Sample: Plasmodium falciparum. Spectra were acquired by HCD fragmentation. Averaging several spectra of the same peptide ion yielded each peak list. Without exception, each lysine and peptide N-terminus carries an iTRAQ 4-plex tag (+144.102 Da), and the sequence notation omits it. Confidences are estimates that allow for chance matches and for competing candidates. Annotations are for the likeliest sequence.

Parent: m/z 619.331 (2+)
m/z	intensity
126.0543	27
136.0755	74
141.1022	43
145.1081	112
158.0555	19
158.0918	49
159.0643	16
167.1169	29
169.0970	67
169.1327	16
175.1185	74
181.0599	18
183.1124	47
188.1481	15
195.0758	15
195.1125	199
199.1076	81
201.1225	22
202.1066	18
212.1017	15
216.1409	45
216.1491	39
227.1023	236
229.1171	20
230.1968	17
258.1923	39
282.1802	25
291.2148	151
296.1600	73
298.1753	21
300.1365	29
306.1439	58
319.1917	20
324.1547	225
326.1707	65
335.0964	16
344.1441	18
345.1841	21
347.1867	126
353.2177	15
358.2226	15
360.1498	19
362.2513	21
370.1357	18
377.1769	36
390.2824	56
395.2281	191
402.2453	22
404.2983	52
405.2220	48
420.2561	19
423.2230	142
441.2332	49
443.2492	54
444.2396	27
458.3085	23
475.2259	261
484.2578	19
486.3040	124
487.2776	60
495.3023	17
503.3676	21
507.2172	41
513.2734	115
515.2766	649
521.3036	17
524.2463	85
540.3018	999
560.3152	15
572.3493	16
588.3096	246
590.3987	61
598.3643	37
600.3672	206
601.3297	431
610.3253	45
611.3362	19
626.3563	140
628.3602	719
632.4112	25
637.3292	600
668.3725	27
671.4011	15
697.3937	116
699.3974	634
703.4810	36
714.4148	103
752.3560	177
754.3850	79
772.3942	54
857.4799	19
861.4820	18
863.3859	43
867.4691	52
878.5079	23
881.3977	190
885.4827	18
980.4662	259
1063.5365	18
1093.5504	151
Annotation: 175.1185 [y1] | 377.1769 [y3] | 524.2463 [y4] | 637.3292 [y5] | 752.3560 [y6] | 881.3977 [y7] | 980.4662 [y8] | 258.1923 [b1] | 486.3040 [b3] | 601.3297 [b4] | 714.4148 [b5] | 861.4820 [b6] | 1063.5365 [b8] | 158.0918 [y1-NH3] | 360.1498 [y3-NH3] | 507.2172 [y4-NH3] | 863.3859 [y7-H2O] | 230.1968 [a1] | 458.3085 [a3] | 610.3253 [precursor-H2O^2] | 344.1441 [int VED] | 145.1081 [whole tag]
Best candidate: LVEDLFSDR
Match probability: 99%
Mods: only the fixed ones
Elemental formula: C52[13C]3H88N13[15N]O18
Monoisotopic mass: 1236.6472 Da
Explained intensity: 25%
Backbone bonds with an ion: 7 of 8
Stretches of unproven order: S7-D8